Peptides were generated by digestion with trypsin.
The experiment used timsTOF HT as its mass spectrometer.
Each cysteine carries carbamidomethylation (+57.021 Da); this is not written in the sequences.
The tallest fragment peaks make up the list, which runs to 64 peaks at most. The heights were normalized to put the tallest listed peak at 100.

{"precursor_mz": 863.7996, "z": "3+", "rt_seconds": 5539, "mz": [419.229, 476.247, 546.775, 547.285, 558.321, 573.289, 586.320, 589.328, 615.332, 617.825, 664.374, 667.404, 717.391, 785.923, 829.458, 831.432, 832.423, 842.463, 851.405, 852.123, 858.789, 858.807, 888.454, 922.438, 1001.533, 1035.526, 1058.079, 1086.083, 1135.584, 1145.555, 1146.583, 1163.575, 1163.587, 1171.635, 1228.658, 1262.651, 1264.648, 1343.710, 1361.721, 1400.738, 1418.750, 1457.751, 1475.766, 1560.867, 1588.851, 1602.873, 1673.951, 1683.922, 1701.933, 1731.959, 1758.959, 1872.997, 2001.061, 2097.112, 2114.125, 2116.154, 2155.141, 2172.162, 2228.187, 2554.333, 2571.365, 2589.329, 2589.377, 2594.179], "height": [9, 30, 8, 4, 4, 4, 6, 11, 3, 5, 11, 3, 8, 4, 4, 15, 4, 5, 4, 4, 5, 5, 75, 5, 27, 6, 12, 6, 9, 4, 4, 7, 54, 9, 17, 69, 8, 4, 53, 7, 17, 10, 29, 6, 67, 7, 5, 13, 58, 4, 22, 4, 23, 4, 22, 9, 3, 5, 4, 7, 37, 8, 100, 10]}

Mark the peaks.
y5+ at 419.229; y6+ at 476.247; b11++ at 546.775; b12-H2O++ at 573.289; y13++ at 586.320; y7+ at 589.328; y15++ at 664.374; y8+ at 717.391; b17-H2O++ at 785.923; y9+ at 831.432; b18-H2O++ at 842.463; b8+ at 851.405; y10+ at 888.454; b9+ at 922.438; y11+ at 1001.533; b10+ at 1035.526; b23++ at 1086.083; a12+ at 1135.584; b12-H2O+ at 1145.555; b12+ at 1163.575; y13+ at 1171.635; y14+ at 1228.658; b13+ at 1262.651; b14-H2O+ at 1343.710; b14+ at 1361.721; b15-H2O+ at 1400.738; b15+ at 1418.750; b16-H2O+ at 1457.751; b16+ at 1475.766; b17+ at 1588.851; b18-H2O+ at 1683.922; b18+ at 1701.933; b19+ at 1758.959; b20+ at 1872.997; b21+ at 2001.061; b22-NH3+ at 2097.112; b22+ at 2114.125; b24+ at 2228.187; prec+ at 2589.377

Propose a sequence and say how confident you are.
DQHQIAGTAIGAVVGGLLGNQIGGGTGK
Confidence: 0.99
Close rivals: none in contention

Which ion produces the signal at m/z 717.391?
It is y8+ at m/z 717.391: the last 8 residues (QIGGGTGK), charge 1+.

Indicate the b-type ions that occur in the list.
b8, b9, b10, b11, b12, b13, b14, b15, b16, b17, b18, b19, b20, b21, b22, b23 and b24.